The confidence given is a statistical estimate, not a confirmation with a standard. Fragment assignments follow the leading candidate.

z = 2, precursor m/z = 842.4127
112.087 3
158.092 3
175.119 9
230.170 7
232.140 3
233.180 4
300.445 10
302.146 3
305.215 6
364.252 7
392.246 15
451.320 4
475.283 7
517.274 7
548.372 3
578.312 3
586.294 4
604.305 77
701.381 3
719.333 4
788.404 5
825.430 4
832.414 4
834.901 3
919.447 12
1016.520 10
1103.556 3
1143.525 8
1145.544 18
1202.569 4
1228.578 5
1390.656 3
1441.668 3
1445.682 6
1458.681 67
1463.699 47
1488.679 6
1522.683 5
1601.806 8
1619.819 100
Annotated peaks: 175.12 -> y1 +R, 232.14 -> y2 +G, 517.27 -> y5 +PTS, 604.31 -> y6 +S, 719.33 -> y7 +D, 832.41 -> y8 +L, 919.45 -> y9 +S, 1145.54 -> y11 +PE, 392.25 -> b1 +[TMTpro]-S, 158.09 -> y1-NH3, 302.15 -> y3-NH3, 586.29 -> y6-H2O, 1228.58 -> y12-CH4SO, 475.28 -> b2-CH4SO, 701.38 -> b4-CH4SO, 1016.52 -> b7-CH4SO, 1103.56 -> b8-CH4SO, 364.25 -> a1, 112.09 -> imm. R-NH3, 305.22 -> whole tag
Best match: [TMTpro]-SM[Oxidation]PESLDSPTSGR
Chance of being right: 0.98
Elemental formula: C62[13C]7H115N17[15N]2O27S
Explained intensity: 40%
Protein match: PDZ and LIM domain protein 5 (PDLIM5, Q96HC4)
Protein positions: 325-337
Stretches of unproven order: P3-E4, P9-S11

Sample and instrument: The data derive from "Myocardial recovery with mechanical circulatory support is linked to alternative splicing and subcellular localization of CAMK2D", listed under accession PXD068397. Sample organism: Homo sapiens. Digestion of the proteins employed trypsin. Spectra were acquired on Q Exactive HF-X. The peak lists were processed by MaxQuant, which moves fragments of known charge to their 1+ m/z.